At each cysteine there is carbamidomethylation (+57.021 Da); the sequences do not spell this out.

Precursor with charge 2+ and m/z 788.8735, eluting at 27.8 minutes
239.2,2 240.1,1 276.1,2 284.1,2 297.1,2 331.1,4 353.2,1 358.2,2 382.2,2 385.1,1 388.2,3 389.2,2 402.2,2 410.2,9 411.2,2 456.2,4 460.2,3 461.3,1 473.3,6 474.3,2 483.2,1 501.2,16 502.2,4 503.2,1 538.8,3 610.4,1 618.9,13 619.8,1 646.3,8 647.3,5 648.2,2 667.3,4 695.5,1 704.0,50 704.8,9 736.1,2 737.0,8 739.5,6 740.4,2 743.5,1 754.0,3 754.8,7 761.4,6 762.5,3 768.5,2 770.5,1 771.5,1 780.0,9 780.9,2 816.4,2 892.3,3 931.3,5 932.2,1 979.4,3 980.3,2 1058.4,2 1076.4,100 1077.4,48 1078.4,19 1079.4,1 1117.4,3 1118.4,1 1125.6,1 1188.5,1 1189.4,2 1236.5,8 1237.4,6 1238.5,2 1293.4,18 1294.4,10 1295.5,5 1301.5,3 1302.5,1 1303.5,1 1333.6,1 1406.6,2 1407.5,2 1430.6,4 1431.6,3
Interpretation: VALGCPSMDGEALEK
Confidence in the match: 99%
Runners-up: none close
Modifications: only the fixed ones; Chemical formula: C65H109N17O24S2; Calculated monoisotopic mass: 1575.7273 Da; Mass error: +3.3 ppm; Matched intensity: 73%; Bond coverage: 13 of 14; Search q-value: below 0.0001
Ions assigned: 1076.4 -> y10; 704.0 -> y13++; 1077.4 -> y10 iso1; 1293.4 -> y12; 501.2 -> b5; 618.9 -> y11++; 1294.4 -> y12 iso1; 780.0 -> precursor-H2O++; 646.3 -> y6; 1236.5 -> y11; 761.4 -> y7; 1237.4 -> y11 iso1; 473.3 -> a5; 739.5 -> y14++; 931.3 -> b9; 502.2 -> b5 iso1; 1430.6 -> b14; 667.3 -> b7-H2O; 460.2 -> y4; 1431.6 -> b14 iso1; 538.8 -> y10++; 762.5 -> y7 iso1; 979.4 -> y9; 1117.4 -> b11; 1301.5 -> b13; 892.3 -> y8; 284.1 -> b3; 980.3 -> y9 iso1; 276.1 -> y2; 1188.5 -> b12; 932.2 -> b9 iso1; 1118.4 -> b11 iso1; 461.3 -> y4 iso1; 1302.5 -> b13 iso1

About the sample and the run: The origin of the sample is Eubacterium limosum. Recorded for this sample: strain: ATCC 8486; genome: CP019962.1; material: cells; treatment: gamma-butyrobetaine as growth substrate; dose: 50 mM; medium: defined anaerobic low salt medium. The enzyme used for digestion was trypsin. The data come from Orbitrap Fusion. The fragment scans are low resolution (about ±0.5 m/z).